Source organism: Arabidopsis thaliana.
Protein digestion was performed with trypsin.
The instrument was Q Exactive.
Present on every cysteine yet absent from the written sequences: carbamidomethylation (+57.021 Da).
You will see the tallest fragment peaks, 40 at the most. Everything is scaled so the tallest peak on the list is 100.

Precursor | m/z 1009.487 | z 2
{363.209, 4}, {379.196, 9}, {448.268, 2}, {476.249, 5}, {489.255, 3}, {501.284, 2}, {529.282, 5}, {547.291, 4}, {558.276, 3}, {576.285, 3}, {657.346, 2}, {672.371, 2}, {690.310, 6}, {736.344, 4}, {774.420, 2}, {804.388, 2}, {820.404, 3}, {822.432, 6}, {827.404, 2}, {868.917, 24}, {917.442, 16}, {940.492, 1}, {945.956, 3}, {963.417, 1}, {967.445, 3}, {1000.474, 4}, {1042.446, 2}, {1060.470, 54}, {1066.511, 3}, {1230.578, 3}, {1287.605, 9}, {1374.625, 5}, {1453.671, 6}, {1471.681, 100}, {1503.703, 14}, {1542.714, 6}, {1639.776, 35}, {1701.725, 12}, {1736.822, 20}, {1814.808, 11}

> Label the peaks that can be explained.
1471.681 (y15), 1060.470 (y10), 1639.776 (y17), 868.917 (y18^2), 1736.822 (y18), 917.442 (y19^2), 379.196 (b4), 1287.605 (y13), 690.310 (y6), 1542.714 (y16), 1453.671 (y15-H2O), 529.282 (b6-H2O), 1374.625 (y14), 476.249 (b5), 547.291 (b6), 1000.474 (precursor-H2O^2), 736.344 (y15^2), 576.285 (y5), 945.956 (y20^2), 1230.578 (y12), 1042.446 (y10-H2O), 827.404 (b10-H2O), 963.417 (y9), 940.492 (b11-H2O)

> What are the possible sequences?
1) [+27.9949]-VGPPPAPSGGLPGTDNSDQAR - probable

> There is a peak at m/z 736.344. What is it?
The peak at m/z 736.344 is the ion y15^2, which here means the last 15 residues (PSGGLPGTDNSDQAR), charge 2+.

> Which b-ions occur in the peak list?
b4, b5 and b6.

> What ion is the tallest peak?
m/z 1471.681 corresponds to y15, i.e. the last 15 residues (PSGGLPGTDNSDQAR), charge 1+.